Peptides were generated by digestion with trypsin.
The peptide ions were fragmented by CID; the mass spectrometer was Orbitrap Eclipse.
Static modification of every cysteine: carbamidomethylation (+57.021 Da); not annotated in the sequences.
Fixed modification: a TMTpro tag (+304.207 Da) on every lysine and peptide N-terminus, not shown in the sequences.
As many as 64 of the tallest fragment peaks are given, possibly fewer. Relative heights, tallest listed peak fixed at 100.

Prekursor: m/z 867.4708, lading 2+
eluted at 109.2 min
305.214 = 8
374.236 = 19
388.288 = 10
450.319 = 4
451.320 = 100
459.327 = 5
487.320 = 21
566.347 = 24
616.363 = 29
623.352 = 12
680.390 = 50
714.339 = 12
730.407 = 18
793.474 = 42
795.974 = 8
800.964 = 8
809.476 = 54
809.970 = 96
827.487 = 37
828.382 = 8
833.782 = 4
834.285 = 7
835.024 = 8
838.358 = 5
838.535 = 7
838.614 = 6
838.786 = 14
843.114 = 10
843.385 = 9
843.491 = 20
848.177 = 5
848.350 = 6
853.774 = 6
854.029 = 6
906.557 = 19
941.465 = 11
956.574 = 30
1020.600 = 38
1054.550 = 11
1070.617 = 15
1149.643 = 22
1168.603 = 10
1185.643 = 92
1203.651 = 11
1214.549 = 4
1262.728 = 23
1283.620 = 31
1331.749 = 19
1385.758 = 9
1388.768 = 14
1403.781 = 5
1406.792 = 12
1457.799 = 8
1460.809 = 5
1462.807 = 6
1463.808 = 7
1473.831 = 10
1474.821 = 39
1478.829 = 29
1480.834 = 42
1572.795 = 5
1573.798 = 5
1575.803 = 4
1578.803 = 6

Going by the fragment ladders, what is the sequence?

Precursor m/z = 867.4708, charge = 2+, neutral mass = 1732.927 Da.

Reading the y ions from the C-terminus, with water plus a proton (19.018) as the start:
y1 451.320: +432.302 = K(+304.21)
y2 566.347: +115.027 = D
y3 680.390: +114.043 = N
y4 793.474: +113.084 = L/I
y5 906.557: +113.083 = L/I
y6 1020.600: +114.043 = N
y7 1149.643: +129.043 = E
y8 1262.728: +113.085 = L/I
Step from the last y ion to MH+: 471.21 = S(+79.97) with the terminal +304.21

Starting from a proton (1.007), the b series reads from the N-terminus:
b 714.339: +713.332 = a gap, left open
b 828.382: +114.043 = N
b 941.465: +113.083 = L/I
b 1054.550: +113.085 = L/I
b 1168.603: +114.053 = N
b 1283.620: +115.017 = D
Between the last b ion and the whole peptide (MH+ - H2O): 432.30 = K(+304.21)

S(ph)IENLLNDK is the matched peptide, and its calculated mass is 1732.926 Da. These steps cannot tell L from I.

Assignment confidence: 0.99
Annotated peaks: [(305.21, "cleaved tag"), (451.32, "y1"), (487.32, "b2-98"), (566.35, "y2"), (616.36, "b3-98"), (623.35, "y8-17^2"), (680.39, "y3"), (714.34, "b3"), (730.41, "b4-98"), (793.47, "y4"), (828.38, "b4"), (843.49, "b5-98"), (906.56, "y5"), (941.47, "b5"), (956.57, "b6-98"), (1020.60, "y6"), (1054.55, "b6"), (1070.62, "b7-98"), (1149.64, "y7"), (1168.60, "b7"), (1185.64, "b8-98"), (1262.73, "y8"), (1283.62, "b8")]